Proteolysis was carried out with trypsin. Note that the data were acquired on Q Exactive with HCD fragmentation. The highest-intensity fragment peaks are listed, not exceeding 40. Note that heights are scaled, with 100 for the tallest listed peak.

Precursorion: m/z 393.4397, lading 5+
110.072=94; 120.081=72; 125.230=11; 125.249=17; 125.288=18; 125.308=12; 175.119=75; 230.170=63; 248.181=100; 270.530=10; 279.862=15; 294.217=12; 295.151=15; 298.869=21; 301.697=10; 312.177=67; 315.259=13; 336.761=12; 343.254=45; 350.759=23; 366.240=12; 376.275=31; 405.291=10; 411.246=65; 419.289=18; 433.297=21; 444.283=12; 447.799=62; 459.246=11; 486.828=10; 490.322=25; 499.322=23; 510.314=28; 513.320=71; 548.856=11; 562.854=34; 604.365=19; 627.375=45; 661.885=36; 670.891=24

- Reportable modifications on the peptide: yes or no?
  Yes. Modification list: a TMT 6/10/11-plex tag on the N-terminus and a TMT 6/10/11-plex tag on K1.

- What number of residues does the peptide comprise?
  The peptide is 13 residues long.

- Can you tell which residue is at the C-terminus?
  Arginine, symbol R.

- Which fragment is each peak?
  175.12 [y1+] | 312.18 [y2+] | 411.25 [y3+] | 510.31 [y4+] | 294.22 [b1++] | 350.76 [b2++] | 419.29 [b3++] | 279.86 [b3+++] | 447.80 [b4++] | 298.87 [b4+++] | 513.32 [b5++] | 562.85 [b6++] | 627.38 [b7++] | 670.89 [b8++] | 295.15 [y2-NH3+] | 661.89 [b8-H2O++] | 110.07 [imm. H] | 230.17 [whole tag]

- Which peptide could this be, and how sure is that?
  (+229.16)-K(+229.16)LHGMVESLVVHR
Confidence: secure, 99%

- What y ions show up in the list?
  y1, y2, y3 and y4.